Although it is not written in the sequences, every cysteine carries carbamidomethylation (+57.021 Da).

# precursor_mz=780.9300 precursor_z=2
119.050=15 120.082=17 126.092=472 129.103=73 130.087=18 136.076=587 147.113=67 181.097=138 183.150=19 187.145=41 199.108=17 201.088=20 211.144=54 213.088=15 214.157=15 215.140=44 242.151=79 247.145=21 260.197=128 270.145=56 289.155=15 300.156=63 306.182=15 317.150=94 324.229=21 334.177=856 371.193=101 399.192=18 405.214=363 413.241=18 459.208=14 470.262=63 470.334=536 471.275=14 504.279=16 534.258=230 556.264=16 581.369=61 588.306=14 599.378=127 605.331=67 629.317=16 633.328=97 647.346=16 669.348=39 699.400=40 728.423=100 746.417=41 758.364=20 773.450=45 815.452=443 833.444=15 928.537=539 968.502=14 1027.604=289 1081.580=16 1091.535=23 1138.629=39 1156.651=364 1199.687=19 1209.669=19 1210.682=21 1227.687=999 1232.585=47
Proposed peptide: (+42.01)-YKAEVLSEEPILK
Estimated confidence: likely
Runners-up: YK(+42.01)AEVLSEEPILK - unlikely
Protein match: eIF5-mimic protein 2 (BZW1, Q7L1Q6); Neutral mass: 1559.845 Da
What each peak is under the best match: y1-H2O+ = 129.10; y1-NH3+ = 130.09; imm(Y) = 136.08; y1+ = 147.11; int PI-CO = 183.15; int AE = 201.09; int PI = 211.14; y2+ = 260.20; int AEV = 300.16; a2+ = 306.18; b2-NH3+ = 317.15; int PIL = 324.23; b2+ = 334.18; b3+ = 405.21; int AEVL = 413.24; int LSEE = 459.21; y4+ = 470.33; b4+ = 534.26; y5-H2O+ = 581.37; y5+ = 599.38; a5+ = 605.33; b5+ = 633.33; y6+ = 728.42; b6+ = 746.42; y7+ = 815.45; b7+ = 833.44; y8+ = 928.54; y9+ = 1027.60; b9+ = 1091.54; y10-H2O+ = 1138.63; y10+ = 1156.65; y11-H2O+ = 1209.67; y11-H2O+ iso1 = 1210.68; y11+ = 1227.69

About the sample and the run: The specimen is from Homo sapiens. Fragmented using HCD.